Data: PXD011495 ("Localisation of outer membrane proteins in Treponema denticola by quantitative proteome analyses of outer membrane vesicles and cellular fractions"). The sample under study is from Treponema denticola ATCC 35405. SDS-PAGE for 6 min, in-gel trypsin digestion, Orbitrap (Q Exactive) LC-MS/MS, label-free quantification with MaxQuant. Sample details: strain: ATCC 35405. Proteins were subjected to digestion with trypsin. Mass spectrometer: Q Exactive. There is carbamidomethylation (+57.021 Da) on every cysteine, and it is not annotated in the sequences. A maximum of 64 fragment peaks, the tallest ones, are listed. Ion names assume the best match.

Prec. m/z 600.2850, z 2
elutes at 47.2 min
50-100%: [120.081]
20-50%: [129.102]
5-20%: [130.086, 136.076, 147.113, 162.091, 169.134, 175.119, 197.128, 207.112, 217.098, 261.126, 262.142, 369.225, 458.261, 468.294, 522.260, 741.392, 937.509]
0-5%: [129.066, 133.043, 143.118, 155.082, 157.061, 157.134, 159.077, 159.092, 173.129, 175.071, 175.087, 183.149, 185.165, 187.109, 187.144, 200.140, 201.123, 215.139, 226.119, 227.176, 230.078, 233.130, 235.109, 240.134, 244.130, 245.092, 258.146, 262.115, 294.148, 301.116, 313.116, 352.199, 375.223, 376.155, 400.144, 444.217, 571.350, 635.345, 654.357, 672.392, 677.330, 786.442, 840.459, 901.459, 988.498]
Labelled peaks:
- 120.081: Imm-F
- 129.102: y1-H2O
- 130.086: y1-NH3
- 147.113: y1
- 207.112: a2
- 217.098: b2-H2O
- 235.109: b2
- 244.130: y2-H2O
- 262.142: y2
- 375.223: y3
- 376.155: int M[+15.9949]LD
- 458.261: y4-CH4SO
- 522.260: y4
- 571.350: y5-CH4SO
- 635.345: y5
- 672.392: y6-CH4SO
- 786.442: y7-CH4SO
- 901.459: y8-CH4SO
- 988.498: y9-CH4SO
Plausible peptides:
1. FSDNTIM[+15.9949]LDK (confidence 99%)
Formula: C51H82N12O19S; Calculated mass: 1198.5540 Da; Precursor error: +1.2 ppm; Share of listed intensity explained: 53%; Bond coverage: 6 of 9; From protein: FeS assembly protein SufD (sufD, Q73PX7); Species: Treponema denticola; Precursor neutral mass: 1198.555 Da; Order taken from the database: F1-S2, D3-T5